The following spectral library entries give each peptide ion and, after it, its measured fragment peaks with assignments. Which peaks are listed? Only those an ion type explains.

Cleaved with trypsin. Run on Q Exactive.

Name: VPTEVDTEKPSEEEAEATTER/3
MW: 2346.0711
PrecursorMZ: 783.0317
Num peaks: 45
169.13 82 a2+
171.11 84 PT-CO internal
175.12 94 y1+
181.10 53 PT-H2O internal
197.13 70 b2+
199.11 89 PT internal
203.10 48 TT internal
213.09 30 TE-H2O internal
231.10 84 TE internal
298.18 33 b3+
310.14 87 PTE-H2O internal
328.15 103 PTE internal
399.22 44 a4+
405.21 34 y3+
409.21 30 b4-H2O+
427.22 144 b4+
443.18 35 PSEE internal
445.19 50 TEVD internal
506.26 69 y4+
542.25 70 PTEVD internal
577.29 183 y5+
706.34 171 y6+
777.37 233 y7+
871.40 29 b8+
906.42 166 y8+
1035.46 159 y9+
1164.50 79 y10+
1251.53 138 y11+
1330.58 112 y12-H2O+
1348.59 999 y12+
1458.67 32 y13-H2O+
1476.68 214 y13+
1605.73 56 y14+
1706.77 150 y15+
1803.78 56 y16-H2O+
1821.80 237 y16+
1902.85 47 y17-H2O+
1920.87 213 y17+
2031.90 102 y18-H2O+
2049.91 228 y18+
2132.94 91 y19-H2O+
2150.96 424 y19+
2230.00 78 y20-H2O+
2248.01 307 y20+
2347.07 107 prec+
Match confidence: almost certain, 99%

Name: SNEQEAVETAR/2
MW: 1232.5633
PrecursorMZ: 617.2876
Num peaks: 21
102.06 192 Imm-E
112.09 70 Imm-R-NH3
175.12 712 y1+
185.06 283 b2-NH3+
202.08 770 b2+
230.11 79 EQ-CO internal
240.10 303 EQ-H2O internal
246.16 123 y2+
258.11 110 EQ internal
314.10 351 b3-NH3+
331.12 285 b3+
347.20 369 y3+
443.22 152 y8-H2O++
476.25 692 y4+
571.20 62 b5-NH3+
575.31 634 y5+
646.35 999 y6+
757.38 95 y7-H2O+
775.39 975 y7+
886.43 177 y8-NH3+
903.45 505 y8+
Match confidence: almost certain, 99%

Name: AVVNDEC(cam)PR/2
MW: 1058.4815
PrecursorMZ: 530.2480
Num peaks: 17
143.12 999 a2+
158.09 42 y1-NH3+
171.11 531 b2+
175.12 159 y1+
214.12 52 VN internal
230.08 34 ND internal
255.14 78 y2-NH3+
270.18 46 b3+
272.17 114 y2+
415.18 25 y3-NH3+
432.20 153 y3+
561.25 260 y4+
676.27 231 y5+
773.29 91 y6-NH3+
790.31 511 y6+
872.35 26 y7-NH3+
889.38 281 y7+
Match confidence: almost certain, 99%

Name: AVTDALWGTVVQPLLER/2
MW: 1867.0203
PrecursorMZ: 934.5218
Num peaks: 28
143.12 56 a2+
171.11 51 b2+
175.12 229 y1+
183.15 72 PL-CO internal
211.14 50 PL internal
217.08 56 TD internal
228.13 58 VQ internal
288.12 177 TDA internal
298.14 41 VTD-H2O internal
316.15 51 VTD internal
339.20 51 QPL internal
369.18 51 b4-H2O+
387.19 79 b4+
440.21 59 b5-H2O+
458.23 199 b5+
571.31 92 b6+
610.36 78 y5-NH3+
627.38 245 y5+
738.42 52 y6-NH3+
755.44 161 y6+
757.39 56 b7+
854.51 318 y7+
953.58 151 y8+
1054.63 246 y9+
1093.63 71 y10-H2O+
1111.65 955 y10+
1297.73 999 y11+
1410.81 177 y12+
Match confidence: almost certain, 99%